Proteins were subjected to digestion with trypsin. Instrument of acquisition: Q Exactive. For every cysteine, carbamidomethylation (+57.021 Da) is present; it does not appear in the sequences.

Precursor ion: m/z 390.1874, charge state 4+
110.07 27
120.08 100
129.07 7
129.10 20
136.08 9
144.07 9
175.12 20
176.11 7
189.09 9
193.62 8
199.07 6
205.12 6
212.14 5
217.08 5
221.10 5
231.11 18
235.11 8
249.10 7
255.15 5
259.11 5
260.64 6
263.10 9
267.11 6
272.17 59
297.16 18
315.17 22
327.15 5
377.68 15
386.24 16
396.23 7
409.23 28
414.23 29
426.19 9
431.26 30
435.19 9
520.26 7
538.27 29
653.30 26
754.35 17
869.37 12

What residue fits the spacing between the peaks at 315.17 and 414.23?
The interval measures 99.06 and matches valine (V), residue mass 99.07.

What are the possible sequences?
KGEVQFDTDEHPR (confidence 0.99)

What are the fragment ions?
y1 at 175.12; y2 at 272.17; y3 at 409.23; y3++ at 205.12; y4 at 538.27; y5 at 653.30; y5++ at 327.15; y6 at 754.35; y6++ at 377.68; y7 at 869.37; y7++ at 435.19; b3 at 315.17; b4 at 414.23; y2-NH3 at 255.15; y4-H2O at 520.26; y4-H2O++ at 260.64; b3-H2O at 297.16; b4-H2O at 396.23; a4 at 386.24; internal-DT-CO at 189.09; internal-DT-H2O at 199.07; internal-DT at 217.08; internal-FD-CO at 235.11; internal-EH-H2O at 249.10; internal-FD at 263.10; internal-EH at 267.11; H immonium at 110.07; F immonium at 120.08

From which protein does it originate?
Acetyl-CoA C-acetyltransferase (M513_10372, A0A085NEL3), residues 212 to 224.

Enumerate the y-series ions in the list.
y1, y2, y3, y4, y5, y6 and y7.

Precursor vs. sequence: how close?
Theoretical m/z 390.1878; mass error -0.9 ppm.